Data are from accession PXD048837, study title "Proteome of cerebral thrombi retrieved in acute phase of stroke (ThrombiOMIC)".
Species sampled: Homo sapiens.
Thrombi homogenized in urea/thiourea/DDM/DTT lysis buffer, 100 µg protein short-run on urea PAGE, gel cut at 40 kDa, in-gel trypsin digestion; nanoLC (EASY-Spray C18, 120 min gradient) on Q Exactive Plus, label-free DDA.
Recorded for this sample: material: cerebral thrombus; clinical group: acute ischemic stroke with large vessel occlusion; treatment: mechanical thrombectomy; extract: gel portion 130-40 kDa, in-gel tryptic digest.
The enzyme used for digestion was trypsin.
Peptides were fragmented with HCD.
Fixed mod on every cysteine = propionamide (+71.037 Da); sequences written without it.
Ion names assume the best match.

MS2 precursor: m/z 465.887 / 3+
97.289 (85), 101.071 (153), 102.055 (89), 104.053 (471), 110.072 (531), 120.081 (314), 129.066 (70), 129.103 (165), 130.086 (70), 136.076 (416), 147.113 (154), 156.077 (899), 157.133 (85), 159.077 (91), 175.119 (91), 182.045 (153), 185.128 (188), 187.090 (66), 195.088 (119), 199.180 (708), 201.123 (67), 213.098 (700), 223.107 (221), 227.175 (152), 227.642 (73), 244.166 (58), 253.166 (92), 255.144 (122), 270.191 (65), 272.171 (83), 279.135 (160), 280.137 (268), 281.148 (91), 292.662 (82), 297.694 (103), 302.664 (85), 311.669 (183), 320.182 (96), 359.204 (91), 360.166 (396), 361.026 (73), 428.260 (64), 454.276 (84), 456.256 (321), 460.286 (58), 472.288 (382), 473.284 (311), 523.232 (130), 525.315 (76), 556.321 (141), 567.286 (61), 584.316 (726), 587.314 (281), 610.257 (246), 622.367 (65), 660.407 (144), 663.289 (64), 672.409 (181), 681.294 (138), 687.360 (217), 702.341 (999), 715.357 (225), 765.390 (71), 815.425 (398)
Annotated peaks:
- 156.077: y1 +H
- 213.098: y2 +G
- 360.166: y3 +F
- 523.232: y4 +Y
- 610.257: y5 +S
- 681.294: y6 +A
- 270.191: b2 +LR
- 456.256: b4 +GE
- 584.316: b5 +Q
- 292.662: b5++
- 715.357: b6 +M
- 195.088: y2-H2O
- 663.289: y6-H2O
- 253.166: b2-NH3
- 567.286: b5-NH3
- 428.260: a4
- 556.321: a5
- 687.360: a6
- 159.077: int AS
- 101.071: imm. Q
- 102.055: imm. E
- 104.053: imm. M
- 110.072: imm. H
- 120.081: imm. F
- 136.076: imm. Y
Potential peptides:
1) LRGEQMASYFGH 99%
Modified residues: none; Molecular formula: C61H90N18O18S; Share of listed intensity explained: 50%; Species: Homo sapiens; Neutral mass: 1394.639 Da; Termini: one end was not made by the enzyme